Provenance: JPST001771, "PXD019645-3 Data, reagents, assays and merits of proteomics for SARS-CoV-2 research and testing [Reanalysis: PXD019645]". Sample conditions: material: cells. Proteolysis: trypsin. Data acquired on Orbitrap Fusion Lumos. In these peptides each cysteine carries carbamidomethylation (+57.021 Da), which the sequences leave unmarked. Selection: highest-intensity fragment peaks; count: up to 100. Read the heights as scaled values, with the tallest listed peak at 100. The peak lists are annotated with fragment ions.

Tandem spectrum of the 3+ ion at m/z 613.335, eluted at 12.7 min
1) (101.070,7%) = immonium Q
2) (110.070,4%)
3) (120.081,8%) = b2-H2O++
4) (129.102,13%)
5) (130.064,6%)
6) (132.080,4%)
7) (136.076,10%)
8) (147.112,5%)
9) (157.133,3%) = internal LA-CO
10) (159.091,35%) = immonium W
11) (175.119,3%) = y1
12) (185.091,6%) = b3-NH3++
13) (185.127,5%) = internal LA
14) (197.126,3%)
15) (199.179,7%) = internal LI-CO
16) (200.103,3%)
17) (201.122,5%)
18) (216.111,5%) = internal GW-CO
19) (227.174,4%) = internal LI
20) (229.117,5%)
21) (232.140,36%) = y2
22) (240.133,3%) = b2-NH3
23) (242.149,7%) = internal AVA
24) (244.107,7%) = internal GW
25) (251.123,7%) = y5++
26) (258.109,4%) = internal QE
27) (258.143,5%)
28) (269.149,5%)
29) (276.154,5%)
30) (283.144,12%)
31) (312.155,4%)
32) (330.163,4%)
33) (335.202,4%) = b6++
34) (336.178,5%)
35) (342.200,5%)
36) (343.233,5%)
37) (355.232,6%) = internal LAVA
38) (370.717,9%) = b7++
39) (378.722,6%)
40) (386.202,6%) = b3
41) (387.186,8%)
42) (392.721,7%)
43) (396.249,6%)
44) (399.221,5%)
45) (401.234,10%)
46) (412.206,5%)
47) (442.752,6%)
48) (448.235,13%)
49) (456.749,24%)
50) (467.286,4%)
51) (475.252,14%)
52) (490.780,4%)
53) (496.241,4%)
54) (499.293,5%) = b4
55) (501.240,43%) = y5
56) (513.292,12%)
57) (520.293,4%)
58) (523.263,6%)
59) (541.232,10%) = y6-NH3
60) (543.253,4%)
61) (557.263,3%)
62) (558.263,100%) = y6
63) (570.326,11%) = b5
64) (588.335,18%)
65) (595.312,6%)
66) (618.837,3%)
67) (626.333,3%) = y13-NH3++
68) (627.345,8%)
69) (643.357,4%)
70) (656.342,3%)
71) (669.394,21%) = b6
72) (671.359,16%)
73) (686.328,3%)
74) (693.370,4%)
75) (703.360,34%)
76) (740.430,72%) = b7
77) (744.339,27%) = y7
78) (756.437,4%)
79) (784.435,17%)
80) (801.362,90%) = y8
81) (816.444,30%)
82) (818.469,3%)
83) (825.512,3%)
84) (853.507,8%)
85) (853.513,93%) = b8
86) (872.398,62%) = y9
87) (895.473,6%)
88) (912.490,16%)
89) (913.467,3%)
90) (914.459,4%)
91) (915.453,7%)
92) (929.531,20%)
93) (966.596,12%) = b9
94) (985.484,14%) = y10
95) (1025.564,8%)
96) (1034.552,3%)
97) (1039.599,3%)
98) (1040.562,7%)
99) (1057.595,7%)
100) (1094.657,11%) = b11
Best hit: KQELAVALIAGWGPGDGR
Confidence in the match: 99%
Mods: none; Chemical formula: C82H132N24O24; Calculated mass: 1836.9846 Da; Explained intensity: 60%; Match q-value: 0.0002; Order not shown by the fragments: K1-E3, P14-D16